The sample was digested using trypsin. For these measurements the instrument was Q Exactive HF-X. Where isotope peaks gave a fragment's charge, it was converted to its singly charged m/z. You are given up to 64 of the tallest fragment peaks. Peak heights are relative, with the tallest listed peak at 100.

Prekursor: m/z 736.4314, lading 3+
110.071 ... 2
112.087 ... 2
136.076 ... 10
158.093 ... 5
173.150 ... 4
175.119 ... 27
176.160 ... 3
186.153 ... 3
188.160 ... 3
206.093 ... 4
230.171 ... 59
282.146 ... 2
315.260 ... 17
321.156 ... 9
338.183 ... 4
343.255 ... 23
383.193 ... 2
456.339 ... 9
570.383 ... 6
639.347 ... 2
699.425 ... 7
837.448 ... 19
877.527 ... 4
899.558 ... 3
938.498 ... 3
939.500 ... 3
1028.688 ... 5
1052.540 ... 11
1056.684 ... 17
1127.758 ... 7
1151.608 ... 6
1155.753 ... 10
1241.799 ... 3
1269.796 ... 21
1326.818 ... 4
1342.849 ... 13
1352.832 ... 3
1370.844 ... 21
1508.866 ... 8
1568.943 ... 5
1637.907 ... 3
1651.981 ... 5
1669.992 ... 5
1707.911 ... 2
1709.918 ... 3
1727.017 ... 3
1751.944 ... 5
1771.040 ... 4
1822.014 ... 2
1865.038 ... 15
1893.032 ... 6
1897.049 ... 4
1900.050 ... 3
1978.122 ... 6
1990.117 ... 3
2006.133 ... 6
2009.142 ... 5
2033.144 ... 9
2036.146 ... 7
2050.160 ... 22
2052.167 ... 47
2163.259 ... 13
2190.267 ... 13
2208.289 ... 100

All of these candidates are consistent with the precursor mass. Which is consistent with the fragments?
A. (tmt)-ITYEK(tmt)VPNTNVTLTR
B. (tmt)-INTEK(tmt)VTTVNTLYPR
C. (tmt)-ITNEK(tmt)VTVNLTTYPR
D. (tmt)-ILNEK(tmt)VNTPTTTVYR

Best fit: D

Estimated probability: 0.99
Labelled peaks:
230.171  cleaved tag
175.119  y1
343.255  b1
1269.796  b7
1370.844  b8
837.448  y7
315.260  a1
1056.684  b5
1865.038  y14
1342.849  a8
1052.540  y9
136.076  Imm-Y
1155.753  b6
456.339  b2
321.156  y2-NH3
1508.866  y11
1127.758  a6
699.425  b4
1151.608  y10
570.383  b3
1751.944  y13
1028.688  a5
158.093  y1-NH3
1568.943  b10
1669.992  b11
1651.981  b11-H2O
338.183  y2
1771.040  b12
1241.799  a7
939.500  y8 13C
1352.832  b8-H2O
938.498  y8
1637.907  y12
112.087  Imm-R-NH3
639.347  y5